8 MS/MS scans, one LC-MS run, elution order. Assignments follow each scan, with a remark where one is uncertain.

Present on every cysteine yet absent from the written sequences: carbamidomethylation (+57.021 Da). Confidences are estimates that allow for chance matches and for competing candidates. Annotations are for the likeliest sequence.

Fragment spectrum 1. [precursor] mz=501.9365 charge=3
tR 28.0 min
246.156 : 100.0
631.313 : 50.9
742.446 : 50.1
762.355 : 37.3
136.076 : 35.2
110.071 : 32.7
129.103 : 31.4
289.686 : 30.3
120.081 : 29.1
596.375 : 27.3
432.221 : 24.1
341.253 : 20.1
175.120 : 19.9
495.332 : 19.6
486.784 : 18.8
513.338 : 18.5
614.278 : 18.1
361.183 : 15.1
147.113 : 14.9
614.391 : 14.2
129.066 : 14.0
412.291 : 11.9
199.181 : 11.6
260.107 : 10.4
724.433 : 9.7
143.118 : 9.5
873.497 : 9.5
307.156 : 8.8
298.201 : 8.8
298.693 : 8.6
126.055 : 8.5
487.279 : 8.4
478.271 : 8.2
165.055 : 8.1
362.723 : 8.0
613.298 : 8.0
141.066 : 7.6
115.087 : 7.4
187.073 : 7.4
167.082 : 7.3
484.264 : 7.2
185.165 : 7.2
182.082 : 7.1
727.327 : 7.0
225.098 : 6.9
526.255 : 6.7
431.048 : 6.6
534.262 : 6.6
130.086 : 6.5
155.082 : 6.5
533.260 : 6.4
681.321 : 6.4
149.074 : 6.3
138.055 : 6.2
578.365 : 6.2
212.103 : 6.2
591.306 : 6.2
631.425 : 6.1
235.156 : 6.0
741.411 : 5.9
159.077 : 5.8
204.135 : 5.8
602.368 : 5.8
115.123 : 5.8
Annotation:
ion	m/z
y1 +R	175.120
y2 +A	246.156
y3 +D	361.183
y4 +A	432.221
y6 +QA	631.313
y7 +M	762.355
b3 +K(me)VV	341.253
b4 +A	412.291
b5 +T	513.338
b6 +T	614.391
b7 +Q	742.446
b8 +M	873.497
y6-H2O	613.298
y6-H2O++	307.156
b5-H2O	495.332
b6-H2O	596.375
b6-H2O++	298.693
b7-H2O	724.433
b7-H2O++	362.723
a1	115.123
int(AD-CO)	159.077
int(AD)	187.073
int(QM)	260.107
Possible identities:
1) K(me)VVATTQMQAADAR (confidence 0.80)

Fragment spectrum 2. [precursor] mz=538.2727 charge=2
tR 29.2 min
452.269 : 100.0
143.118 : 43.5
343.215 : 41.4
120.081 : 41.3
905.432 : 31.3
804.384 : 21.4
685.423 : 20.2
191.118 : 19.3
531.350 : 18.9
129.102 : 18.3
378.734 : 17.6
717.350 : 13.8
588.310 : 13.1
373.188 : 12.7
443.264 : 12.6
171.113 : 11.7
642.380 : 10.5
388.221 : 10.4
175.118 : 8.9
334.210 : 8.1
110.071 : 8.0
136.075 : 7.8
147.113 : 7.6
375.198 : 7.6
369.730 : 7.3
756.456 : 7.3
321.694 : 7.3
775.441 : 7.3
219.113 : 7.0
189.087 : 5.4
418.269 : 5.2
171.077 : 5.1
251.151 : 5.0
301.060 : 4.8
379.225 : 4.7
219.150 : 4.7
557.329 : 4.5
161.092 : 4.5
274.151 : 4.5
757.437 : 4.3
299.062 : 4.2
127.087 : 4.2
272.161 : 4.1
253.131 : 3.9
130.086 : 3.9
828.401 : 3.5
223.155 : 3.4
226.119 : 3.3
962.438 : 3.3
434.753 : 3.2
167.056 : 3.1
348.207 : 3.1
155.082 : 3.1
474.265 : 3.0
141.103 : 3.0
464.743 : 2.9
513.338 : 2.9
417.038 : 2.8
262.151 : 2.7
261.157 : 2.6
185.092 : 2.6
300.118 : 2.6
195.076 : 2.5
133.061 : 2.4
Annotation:
ion	m/z
y1 +R	175.118
y3 +AE	375.198
y4 +V	474.265
y5 +N	588.310
y6 +E	717.350
y7 +S	804.384
y8 +T	905.432
b2 +GI	171.113
b3 +T	272.161
a2	143.118
Possible identities:
1) GITSENVAER (confidence 0.99)
Mods: none; Bonds covered: 7 of 9

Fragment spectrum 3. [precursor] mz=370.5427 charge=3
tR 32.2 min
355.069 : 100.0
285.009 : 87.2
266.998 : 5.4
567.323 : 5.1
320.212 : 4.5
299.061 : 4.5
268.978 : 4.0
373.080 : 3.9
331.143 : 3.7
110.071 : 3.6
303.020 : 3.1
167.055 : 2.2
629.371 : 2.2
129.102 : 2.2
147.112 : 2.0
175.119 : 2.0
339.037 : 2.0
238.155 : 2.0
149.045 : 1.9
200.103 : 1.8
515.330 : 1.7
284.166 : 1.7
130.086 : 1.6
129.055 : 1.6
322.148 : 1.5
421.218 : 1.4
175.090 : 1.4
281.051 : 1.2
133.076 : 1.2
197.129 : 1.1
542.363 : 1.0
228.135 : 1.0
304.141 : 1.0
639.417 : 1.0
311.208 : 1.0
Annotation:
ion	m/z
y1 +K	147.112
y5	567.323
y5++	284.166
b3 +MAQ	331.143
y1-H2O	129.102
y1-NH3	130.086
a2	175.090
Imm-H	110.071
Possible identities:
1) MAQLVPSHVK (confidence 0.40)

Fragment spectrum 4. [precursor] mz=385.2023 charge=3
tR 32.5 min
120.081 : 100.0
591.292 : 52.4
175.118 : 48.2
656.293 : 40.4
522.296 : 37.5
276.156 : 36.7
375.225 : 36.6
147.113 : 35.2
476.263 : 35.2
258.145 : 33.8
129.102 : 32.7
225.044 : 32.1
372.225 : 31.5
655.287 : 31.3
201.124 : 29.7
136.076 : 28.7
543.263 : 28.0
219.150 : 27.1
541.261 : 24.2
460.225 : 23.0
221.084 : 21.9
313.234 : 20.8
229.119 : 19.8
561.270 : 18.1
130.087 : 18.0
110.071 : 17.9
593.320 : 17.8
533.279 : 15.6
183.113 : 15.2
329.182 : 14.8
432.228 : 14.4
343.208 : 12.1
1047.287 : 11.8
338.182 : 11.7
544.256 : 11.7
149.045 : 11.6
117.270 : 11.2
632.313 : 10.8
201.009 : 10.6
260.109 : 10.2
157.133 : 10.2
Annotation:
ion	m/z
y1 +K	147.113
y2 +E	276.156
y3 +V	375.225
y4 +F	522.296
b3 +KE(me)G	329.182
b4 +M	460.225
b5 +T	561.270
b6 +A	632.313
y1-H2O	129.102
y1-NH3	130.087
y2-H2O	258.145
b5-H2O	543.263
a4	432.228
a5	533.279
Imm-F	120.081
Possible identities:
1) KE(me)GMTAFVEK (confidence 0.50)
2) K(me)EGMTAFVEK (confidence 0.35)
Positional isomers that this scan does not fully resolve.

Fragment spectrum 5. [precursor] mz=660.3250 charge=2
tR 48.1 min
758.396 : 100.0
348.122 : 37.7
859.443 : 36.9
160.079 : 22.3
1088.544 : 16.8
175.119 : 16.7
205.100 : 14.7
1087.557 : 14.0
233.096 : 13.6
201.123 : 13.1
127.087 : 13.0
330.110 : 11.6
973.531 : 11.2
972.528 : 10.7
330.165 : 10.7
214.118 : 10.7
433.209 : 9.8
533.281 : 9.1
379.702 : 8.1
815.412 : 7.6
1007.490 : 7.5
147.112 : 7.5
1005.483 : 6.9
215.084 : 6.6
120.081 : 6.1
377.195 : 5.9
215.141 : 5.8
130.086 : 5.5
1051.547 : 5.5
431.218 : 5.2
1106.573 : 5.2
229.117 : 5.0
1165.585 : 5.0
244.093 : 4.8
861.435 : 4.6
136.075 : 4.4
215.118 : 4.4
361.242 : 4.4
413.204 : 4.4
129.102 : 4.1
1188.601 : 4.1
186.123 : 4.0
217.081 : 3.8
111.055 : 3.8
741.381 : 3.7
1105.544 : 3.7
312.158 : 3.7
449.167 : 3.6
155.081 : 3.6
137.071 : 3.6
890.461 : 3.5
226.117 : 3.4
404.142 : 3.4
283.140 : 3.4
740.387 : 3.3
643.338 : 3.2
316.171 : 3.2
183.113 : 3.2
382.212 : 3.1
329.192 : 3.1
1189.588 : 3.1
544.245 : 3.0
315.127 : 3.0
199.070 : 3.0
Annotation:
ion	m/z
y1 +R	175.119
y3 +AM	377.195
y5 +GV	533.281
y7 +PQ	758.396
y7++	379.702
y8 +T	859.443
y9 +I	972.528
y10 +D	1087.557
y11 +T	1188.601
b2 +MT	233.096
b3 +D	348.122
b2-H2O	215.084
b3-H2O	330.110
b5-H2O	544.245
a2	205.100
int(TD-H2O)	199.070
int(DI-CO)	201.123
int(TD)	217.081
int(PQ)	226.117
int(DI)	229.117
int(PQG)	283.140
int(TDI)	330.165
y9 isotope	973.531
Possible identities:
1) MTDITPQGVAMR (confidence 0.99)
Mods: none; Bonds covered: 8 of 11

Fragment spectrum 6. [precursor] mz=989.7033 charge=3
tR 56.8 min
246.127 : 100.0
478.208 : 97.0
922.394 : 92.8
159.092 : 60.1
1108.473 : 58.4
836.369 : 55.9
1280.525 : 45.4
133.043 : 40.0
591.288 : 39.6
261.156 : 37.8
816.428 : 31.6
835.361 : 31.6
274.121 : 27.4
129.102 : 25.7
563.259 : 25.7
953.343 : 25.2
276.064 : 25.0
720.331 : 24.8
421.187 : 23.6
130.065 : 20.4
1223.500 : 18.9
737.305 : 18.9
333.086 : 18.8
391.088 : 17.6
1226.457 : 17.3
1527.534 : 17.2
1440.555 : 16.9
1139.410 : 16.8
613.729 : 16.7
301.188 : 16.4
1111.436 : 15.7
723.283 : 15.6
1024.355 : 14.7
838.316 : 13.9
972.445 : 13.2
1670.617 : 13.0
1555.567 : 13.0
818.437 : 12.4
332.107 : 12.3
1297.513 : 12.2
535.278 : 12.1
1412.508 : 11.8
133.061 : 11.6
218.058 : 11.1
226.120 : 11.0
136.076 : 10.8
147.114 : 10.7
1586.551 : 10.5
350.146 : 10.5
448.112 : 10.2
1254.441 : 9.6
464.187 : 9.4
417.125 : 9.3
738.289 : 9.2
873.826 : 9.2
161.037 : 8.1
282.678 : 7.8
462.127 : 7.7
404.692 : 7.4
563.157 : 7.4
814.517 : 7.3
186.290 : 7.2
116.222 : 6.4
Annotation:
ion	m/z
y1 +K	147.114
y2 +N	261.156
y3 +C	421.187
y4 +G	478.208
y5 +L	591.288
y6 +E	720.331
y7 +D	835.361
y8 +S	922.394
y9 +W	1108.473
y10 +D	1223.500
y11 +G	1280.525
y12 +C	1440.555
y13 +D	1555.567
y14 +D	1670.617
b2 +CI	274.121
b6	737.305
b7 +V	836.369
b9 +CD	1111.436
b10 +D	1226.457
b10++	613.729
b11 +A	1297.513
b12 +D	1412.508
b13 +D	1527.534
y1-H2O	129.102
a1	133.043
a2	246.127
int(CG)	218.058
int(CD)	276.064
int(SDE)	332.107
int(DCG)	333.086
int(PHD)	350.146
int(DDAD)	417.125
int(DDCG)	448.112
int(CDDA)	462.127
int(PHDN)	464.187
int(PHDNV)	563.259
int(PHDNVC)	723.283
Imm-W	159.092
Possible identities:
1) CIPHDNVCDDADDCGDWSDELGCNK (confidence 0.99)
Mods: only the fixed ones; Bonds covered: 19 of 24

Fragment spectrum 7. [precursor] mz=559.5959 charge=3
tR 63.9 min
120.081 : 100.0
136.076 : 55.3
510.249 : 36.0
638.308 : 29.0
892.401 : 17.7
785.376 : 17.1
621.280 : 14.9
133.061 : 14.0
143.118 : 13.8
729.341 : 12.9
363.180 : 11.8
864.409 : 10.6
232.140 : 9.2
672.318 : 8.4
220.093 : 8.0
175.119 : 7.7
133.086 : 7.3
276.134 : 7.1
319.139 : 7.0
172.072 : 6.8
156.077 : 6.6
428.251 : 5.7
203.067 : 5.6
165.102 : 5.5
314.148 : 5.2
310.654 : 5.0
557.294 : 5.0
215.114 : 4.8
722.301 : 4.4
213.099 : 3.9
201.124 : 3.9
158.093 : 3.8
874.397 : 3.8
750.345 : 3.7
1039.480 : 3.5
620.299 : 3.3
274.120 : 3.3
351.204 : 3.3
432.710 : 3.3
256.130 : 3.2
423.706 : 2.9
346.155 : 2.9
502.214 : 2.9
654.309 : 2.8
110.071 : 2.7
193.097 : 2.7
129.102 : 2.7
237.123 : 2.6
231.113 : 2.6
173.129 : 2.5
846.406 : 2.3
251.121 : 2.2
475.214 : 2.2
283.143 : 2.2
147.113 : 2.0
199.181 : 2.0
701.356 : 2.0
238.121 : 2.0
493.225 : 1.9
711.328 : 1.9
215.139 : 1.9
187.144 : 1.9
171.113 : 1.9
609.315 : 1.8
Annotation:
ion	m/z
y1 +R	175.119
y2 +G	232.140
y3 +M	363.180
y4 +F	510.249
y5 +Q	638.308
y6 +F	785.376
b2 +GI	171.113
b4 +K(me)D	428.251
b5 +E	557.294
b6 +D	672.318
b7 +G	729.341
b8 +Y	892.401
b9 +F	1039.480
y1-NH3	158.093
y2-NH3	215.114
y3-NH3	346.155
y4-NH3	493.225
y5-NH3	621.280
b6-H2O	654.309
b7-H2O	711.328
b8-H2O	874.397
a2	143.118
a8	864.409
int(FQ)	276.134
int(K(me)DED)	502.214
Imm-F	120.081
Imm-Y	136.076
Possible identities:
1) GIK(me)DEDGYFQFMGR (confidence 0.60)
2) GIKD(me)EDGYFQFMGR (confidence 0.25)
Positional isomers that this scan does not fully resolve.

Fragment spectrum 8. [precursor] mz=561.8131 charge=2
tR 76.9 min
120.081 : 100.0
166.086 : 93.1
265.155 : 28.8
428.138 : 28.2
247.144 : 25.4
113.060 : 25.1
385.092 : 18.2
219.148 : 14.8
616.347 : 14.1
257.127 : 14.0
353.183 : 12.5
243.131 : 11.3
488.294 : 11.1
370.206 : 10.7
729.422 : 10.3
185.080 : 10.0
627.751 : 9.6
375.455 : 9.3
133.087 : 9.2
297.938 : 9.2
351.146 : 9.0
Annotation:
ion	m/z
y1 +F	166.086
y2 +V	265.155
b2 +VF	247.144
b4 +LQ	488.294
b5 +Q	616.347
b6 +L	729.422
a2	219.148
int(QQ)	257.127
int(LQQ)	370.206
Imm-F	120.081
Possible identities:
1) VFLQQLEVF (confidence 0.99)
Mods: none; Bonds covered: 6 of 8

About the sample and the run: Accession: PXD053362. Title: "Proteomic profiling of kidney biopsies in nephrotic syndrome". The sample was taken from Homo sapiens. Kidney biopsies from children and adults with idiopathic nephrotic syndrome, classified as minimal change disease or focal segmental glomerulosclerosis across three age groups, were laser-microdissected into glomeruli and tubulointerstitium and analysed by label-free proteomics. The aim was to find proteomic patterns related to histological pattern and age. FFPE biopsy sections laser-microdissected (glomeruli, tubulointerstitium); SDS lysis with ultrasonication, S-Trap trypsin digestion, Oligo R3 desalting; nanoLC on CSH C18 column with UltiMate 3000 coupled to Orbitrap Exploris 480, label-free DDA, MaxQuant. Sample details: material: laser-microdissected kidney biopsy tissue (FFPE); clinical group: idiopathic nephrotic syndrome. The proteins were cleaved with trypsin. Note that the data were acquired on Orbitrap Exploris 480 with HCD fragmentation.